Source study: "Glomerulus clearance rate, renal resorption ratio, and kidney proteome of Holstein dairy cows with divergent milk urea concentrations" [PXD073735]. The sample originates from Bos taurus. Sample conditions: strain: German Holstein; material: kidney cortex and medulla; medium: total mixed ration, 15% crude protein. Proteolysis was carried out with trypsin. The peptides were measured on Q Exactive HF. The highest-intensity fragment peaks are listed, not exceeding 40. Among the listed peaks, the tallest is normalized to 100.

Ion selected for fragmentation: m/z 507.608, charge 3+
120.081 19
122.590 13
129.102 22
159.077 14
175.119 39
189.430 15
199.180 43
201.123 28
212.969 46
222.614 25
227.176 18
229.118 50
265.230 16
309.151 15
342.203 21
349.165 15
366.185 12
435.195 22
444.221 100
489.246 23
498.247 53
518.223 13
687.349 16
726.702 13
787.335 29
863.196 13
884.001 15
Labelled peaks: 175.119 [y1] | 444.221 [y4] | 222.614 [y4²⁺] | 687.349 [y7] | 498.247 [y10²⁺] | 229.118 [b2] | 342.203 [b3] | 489.246 [y10-H2O²⁺] | 201.123 [a2] | 199.180 [int(IL-CO)] | 227.176 [int(IL)]
Leading candidate: VEILAPPNGSVPGDR (good, 90%)
Mods: none | Formula: C66H109N19O22 | Calculated mass: 1519.7995 Da | Bonds covered: 6 of 14 | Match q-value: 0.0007 | Source protein: Aminoacyl tRNA synthetase complex interacting multifunctional protein 1 (AIMP1, Q3ZBX5) | Residues: 246-260 | Order not shown by the fragments: V1-E2, L4-A5, P6-N8, G9-V11, P12-D14